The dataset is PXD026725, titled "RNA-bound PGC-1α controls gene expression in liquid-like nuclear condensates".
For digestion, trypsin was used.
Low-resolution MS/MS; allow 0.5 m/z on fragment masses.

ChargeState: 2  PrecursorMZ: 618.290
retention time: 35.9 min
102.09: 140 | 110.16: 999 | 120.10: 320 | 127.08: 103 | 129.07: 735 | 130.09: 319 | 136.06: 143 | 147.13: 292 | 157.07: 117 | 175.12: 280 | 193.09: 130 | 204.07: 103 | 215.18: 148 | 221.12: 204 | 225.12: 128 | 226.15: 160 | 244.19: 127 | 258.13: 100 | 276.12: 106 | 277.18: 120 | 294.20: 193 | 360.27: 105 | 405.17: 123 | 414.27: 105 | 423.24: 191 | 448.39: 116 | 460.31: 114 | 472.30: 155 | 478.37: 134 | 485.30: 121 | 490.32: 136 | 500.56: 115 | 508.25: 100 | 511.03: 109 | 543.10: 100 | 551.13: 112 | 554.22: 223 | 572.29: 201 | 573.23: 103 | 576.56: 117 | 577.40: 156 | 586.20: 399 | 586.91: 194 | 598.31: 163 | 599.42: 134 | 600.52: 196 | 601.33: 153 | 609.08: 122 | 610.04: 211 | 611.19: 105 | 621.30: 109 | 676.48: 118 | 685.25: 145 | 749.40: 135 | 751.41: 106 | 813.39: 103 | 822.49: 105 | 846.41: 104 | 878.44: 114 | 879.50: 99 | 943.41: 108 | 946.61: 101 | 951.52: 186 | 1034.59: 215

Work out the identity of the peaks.
120.10 is immonium F, 129.07 is y1-H2O, 147.13 is y1, 277.18 is y2-NH3, 294.20 is y2, 414.27 is b3, 423.24 is y3, 485.30 is b4, 554.22 is b5-H2O, 572.29 is b5, 685.25 is b6, 751.41 is y6, 813.39 is b7, 822.49 is y7, 951.52 is y8

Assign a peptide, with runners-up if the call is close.
  HM(+15.99)EASLQEFK: firm, 99%

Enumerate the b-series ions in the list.
b3, b4, b5, b6 and b7.

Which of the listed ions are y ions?
y1, y2, y3, y6, y7 and y8.